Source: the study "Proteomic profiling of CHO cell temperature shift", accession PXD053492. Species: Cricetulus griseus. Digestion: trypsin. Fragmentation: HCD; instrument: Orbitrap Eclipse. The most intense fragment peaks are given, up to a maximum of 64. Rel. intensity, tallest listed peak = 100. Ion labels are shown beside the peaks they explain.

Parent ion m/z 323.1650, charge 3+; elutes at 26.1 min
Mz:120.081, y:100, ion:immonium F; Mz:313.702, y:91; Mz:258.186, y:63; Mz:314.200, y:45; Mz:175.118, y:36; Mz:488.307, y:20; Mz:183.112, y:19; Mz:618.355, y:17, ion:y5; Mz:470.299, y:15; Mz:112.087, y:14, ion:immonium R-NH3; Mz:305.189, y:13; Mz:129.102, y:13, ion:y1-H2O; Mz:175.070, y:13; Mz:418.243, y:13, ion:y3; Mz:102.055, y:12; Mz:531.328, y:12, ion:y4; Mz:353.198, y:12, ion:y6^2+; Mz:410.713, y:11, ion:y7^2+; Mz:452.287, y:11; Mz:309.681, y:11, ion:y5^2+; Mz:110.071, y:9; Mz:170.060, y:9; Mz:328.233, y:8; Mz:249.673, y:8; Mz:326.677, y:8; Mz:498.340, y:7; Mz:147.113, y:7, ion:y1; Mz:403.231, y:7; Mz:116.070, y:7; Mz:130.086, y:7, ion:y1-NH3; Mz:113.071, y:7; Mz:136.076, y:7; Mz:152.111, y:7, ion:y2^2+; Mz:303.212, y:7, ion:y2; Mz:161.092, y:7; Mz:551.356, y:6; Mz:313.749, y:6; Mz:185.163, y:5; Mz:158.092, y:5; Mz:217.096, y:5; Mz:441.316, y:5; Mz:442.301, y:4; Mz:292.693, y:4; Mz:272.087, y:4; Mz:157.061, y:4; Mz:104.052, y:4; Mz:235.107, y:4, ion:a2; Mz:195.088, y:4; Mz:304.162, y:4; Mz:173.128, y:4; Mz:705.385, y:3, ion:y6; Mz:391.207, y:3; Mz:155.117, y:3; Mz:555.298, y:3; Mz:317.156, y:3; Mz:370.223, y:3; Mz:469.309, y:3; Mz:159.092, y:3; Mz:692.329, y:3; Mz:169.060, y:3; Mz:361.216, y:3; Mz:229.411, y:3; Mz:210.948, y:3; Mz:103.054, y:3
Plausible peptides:
1. FDSSLDRK	very strong, 99%
PTMs: none
Formula: C41H66N12O15
Monoisotopic mass: 966.4771 Da
Mass error: -4.0 ppm
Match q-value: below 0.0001
Observed mass: 966.473 Da
Order not fixed by the main ion series: none